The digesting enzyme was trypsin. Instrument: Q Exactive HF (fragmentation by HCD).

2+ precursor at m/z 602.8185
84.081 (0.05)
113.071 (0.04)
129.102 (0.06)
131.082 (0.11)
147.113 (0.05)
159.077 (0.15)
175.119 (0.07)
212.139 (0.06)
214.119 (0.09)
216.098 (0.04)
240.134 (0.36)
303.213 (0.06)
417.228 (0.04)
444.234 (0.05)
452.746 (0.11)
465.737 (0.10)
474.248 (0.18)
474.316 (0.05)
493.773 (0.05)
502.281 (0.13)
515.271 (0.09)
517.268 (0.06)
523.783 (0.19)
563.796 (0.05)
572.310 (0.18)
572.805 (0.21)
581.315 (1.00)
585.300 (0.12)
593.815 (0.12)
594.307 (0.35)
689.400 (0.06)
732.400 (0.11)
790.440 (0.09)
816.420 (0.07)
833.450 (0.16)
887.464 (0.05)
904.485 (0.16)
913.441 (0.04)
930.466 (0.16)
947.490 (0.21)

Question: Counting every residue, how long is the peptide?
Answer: Number of residues: 10.

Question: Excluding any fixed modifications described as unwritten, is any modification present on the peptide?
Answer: Yes. Modification list: carbamylation on K8.

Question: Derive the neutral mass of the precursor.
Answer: A neutral mass of 1203.622 Da follows from (m/z − 1.00728) × 2.

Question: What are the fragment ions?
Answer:
m/z 147.113: y1
m/z 303.213: y2
m/z 474.316: y3
m/z 732.400: y5
m/z 833.450: y6
m/z 417.228: y6(2+)
m/z 947.490: y7
m/z 474.248: y7(2+)
m/z 523.783: y8(2+)
m/z 159.077: b2
m/z 129.102: y1-H2O
m/z 816.420: y6-NH3
m/z 930.466: y7-NH3
m/z 465.737: y7-NH3(2+)
m/z 515.271: y8-NH3(2+)
m/z 240.134: b3-H2O
m/z 131.082: a2
m/z 593.815: precursor-H2O(2+)
m/z 594.307: precursor-NH3(2+)
m/z 214.119: internal VN
m/z 216.098: internal NT
m/z 84.081: immonium K-NH3

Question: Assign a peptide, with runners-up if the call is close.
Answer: GTVNTEEK[+43.0058]RK, 0.90

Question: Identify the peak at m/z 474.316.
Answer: What appears at m/z 474.316 is y3, namely the last 3 residues (KRK), charge 1+.

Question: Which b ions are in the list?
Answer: b2.

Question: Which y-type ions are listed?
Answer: y1, y2, y3, y5, y6, y7 and y8.